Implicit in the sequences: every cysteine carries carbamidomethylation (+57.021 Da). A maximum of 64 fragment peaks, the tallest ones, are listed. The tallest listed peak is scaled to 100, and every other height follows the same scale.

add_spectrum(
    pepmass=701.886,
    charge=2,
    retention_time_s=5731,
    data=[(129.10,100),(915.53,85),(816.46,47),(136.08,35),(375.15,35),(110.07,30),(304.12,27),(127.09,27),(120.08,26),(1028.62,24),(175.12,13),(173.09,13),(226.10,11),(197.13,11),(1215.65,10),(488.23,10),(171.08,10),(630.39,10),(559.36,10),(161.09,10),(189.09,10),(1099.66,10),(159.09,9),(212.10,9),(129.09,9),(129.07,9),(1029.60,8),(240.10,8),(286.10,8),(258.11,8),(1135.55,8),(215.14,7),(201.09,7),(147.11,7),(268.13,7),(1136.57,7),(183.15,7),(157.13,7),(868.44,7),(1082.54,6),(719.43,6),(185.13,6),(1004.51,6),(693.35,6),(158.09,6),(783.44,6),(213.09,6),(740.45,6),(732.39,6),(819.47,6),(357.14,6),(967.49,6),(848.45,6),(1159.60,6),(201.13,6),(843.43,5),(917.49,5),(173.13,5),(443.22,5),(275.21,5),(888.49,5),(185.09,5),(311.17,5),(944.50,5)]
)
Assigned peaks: y1 (175.12), y5 (559.36), y6 (630.39), y8 (816.46), y9 (915.53), y10 (1028.62), y11 (1099.66), b2 (189.09), b3 (304.12), b4 (375.15), b5 (488.23), y1-17 (158.09), b2-18 (171.08), b3-18 (286.10), b4-18 (357.14), a2 (161.09), internal DAA (258.11)
Possible sequences:
- TSDAIVDAALSALR 99%
Theoretical neutral mass: 1401.7464 Da; Explained intensity: 39%; Cleavages seen: 8 of 13; Measured neutral mass: 1401.757 Da; Stretches of unproven order: T1-S2, D7-A8, L10-L13

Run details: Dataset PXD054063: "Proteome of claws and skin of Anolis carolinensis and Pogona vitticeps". Organisms in this study: Anolis carolinensis and Pogona vitticeps. The sample: material: back skin. The peptides result from digestion with trypsin. Setup: Orbitrap Exploris 480, HCD.